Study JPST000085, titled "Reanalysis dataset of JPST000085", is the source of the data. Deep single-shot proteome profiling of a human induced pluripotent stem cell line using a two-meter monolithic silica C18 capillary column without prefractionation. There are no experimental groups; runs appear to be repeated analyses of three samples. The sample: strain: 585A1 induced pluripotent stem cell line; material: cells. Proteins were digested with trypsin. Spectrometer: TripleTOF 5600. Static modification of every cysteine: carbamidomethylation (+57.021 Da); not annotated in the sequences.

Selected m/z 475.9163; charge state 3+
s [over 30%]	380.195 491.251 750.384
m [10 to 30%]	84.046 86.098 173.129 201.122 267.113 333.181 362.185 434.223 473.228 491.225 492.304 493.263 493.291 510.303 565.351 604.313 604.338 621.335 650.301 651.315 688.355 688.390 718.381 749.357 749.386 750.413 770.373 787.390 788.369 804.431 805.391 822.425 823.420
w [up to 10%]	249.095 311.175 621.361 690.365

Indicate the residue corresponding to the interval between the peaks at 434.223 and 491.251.
It works out to 57.028, which fits glycine (G) (residue mass 57.021).

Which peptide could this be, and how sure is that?
EHLLQSNIGTGEK
Reliability: 0.99

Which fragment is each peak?
- imm(E-H2O), 84.046
- imm(L/I), 86.098
- b2-H2O, 249.095
- b2, 267.113
- b5²⁺, 311.175
- y3, 333.181
- b3-H2O, 362.185
- b3, 380.195
- y4, 434.223
- y5-H2O, 473.228
- y5, 491.251
- b4, 493.291
- b5-NH3, 604.313
- y6, 604.338
- b5, 621.335
- b6-H2O, 690.365
- y7, 718.381
- y8-H2O, 787.390
- y8-NH3, 788.369
- y8, 805.391
- b7, 822.425

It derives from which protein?
E3 ubiquitin-protein ligase BRE1A (RNF20, Q5VTR2), residues 809 to 821.